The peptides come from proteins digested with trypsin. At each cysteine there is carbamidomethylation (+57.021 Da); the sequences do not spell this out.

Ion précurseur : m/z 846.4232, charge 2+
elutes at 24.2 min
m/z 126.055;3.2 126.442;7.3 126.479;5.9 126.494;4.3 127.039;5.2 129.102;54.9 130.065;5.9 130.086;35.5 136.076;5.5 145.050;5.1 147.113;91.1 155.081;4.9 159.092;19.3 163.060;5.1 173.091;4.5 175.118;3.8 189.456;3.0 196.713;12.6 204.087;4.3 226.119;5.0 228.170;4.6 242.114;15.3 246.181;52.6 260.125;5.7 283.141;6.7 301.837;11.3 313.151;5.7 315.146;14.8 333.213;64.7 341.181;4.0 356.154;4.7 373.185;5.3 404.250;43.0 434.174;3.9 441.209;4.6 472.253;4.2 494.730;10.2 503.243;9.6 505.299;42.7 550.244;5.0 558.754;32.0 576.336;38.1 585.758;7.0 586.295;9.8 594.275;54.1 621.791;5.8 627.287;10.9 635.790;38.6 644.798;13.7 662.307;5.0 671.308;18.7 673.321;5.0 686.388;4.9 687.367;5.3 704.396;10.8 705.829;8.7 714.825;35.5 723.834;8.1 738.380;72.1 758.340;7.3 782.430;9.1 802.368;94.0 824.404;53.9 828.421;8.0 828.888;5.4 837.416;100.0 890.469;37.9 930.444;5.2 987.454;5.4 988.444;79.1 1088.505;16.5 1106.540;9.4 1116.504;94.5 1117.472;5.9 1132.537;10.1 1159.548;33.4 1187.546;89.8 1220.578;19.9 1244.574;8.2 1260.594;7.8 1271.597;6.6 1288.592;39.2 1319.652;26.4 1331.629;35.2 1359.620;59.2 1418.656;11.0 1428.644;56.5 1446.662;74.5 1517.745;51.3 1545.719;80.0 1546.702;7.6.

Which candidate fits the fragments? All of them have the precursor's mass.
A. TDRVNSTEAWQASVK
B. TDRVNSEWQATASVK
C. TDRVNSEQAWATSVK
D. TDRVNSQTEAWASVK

Option: B; peptide: TDRVNSEWQATASVK.

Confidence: 0.99
Annotation: y1-H2O at 129.102 | y1-NH3 at 130.086 | y1 at 147.113 | internal AT-H2O at 155.081 | immonium W at 159.092 | internal AT at 173.091 | y2-H2O at 228.170 | internal TAS-H2O at 242.114 | y2 at 246.181 | internal TAS at 260.125 | internal WQ at 315.146 | y3 at 333.213 | b3-NH3 at 356.154 | b3 at 373.185 | y4 at 404.250 | b4 at 472.253 | b8^2+ at 494.730 | y5 at 505.299 | b9-NH3^2+ at 550.244 | b9^2+ at 558.754 | y6 at 576.336 | b10-NH3^2+ at 585.758 | b5 at 586.295 | b10^2+ at 594.275 | b11-H2O^2+ at 635.790 | b11^2+ at 644.798 | b12-H2O^2+ at 671.308 | b6 at 673.321 | y7-H2O at 686.388 | y7-NH3 at 687.367 | y7 at 704.396 | b13-H2O^2+ at 714.825 | b13^2+ at 723.834 | y13^2+ at 738.380 | b7 at 802.368 | precursor-H2O^2+ at 837.416 | y8 at 890.469 | b8 at 988.444 | a9 at 1088.505 | y10 at 1106.540 | b9 at 1116.504 | a10 at 1159.548 | b10 at 1187.546 | y11 at 1220.578 | a11 at 1260.594 | b11 at 1288.592 | y12 at 1319.652 | a12 at 1331.629 | b12 at 1359.620 | a13 at 1418.656 | b13-H2O at 1428.644 | b13 at 1446.662 | b14 at 1545.719